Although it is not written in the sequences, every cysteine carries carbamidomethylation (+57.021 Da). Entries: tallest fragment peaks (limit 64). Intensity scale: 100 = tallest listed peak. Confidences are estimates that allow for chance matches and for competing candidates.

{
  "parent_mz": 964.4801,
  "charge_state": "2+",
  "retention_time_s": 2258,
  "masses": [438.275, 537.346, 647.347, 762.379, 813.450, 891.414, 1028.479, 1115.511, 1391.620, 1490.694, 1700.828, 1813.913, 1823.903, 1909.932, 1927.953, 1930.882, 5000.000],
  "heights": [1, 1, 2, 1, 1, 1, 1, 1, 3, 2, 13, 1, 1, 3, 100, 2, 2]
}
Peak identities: {"y5": 647.35, "y6": 762.38, "y7": 891.41, "y8": 1028.48, "y9": 1115.51, "y11": 1391.62, "y12": 1490.69, "y14": 1700.83, "y15": 1813.91, "b4": 438.28, "b5": 537.35, "b7": 813.45, "precursor": 1927.95}
Assignment: NLPLVFESHEDQESKR (very strong)
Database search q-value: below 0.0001; Precursor neutral mass: 1926.946 Da

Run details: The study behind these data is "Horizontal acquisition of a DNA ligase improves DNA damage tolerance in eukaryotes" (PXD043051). The sample comes from Adineta vaga. The proteins had been digested by trypsin. The mass spectrometer used for acquisition was timsTOF Pro.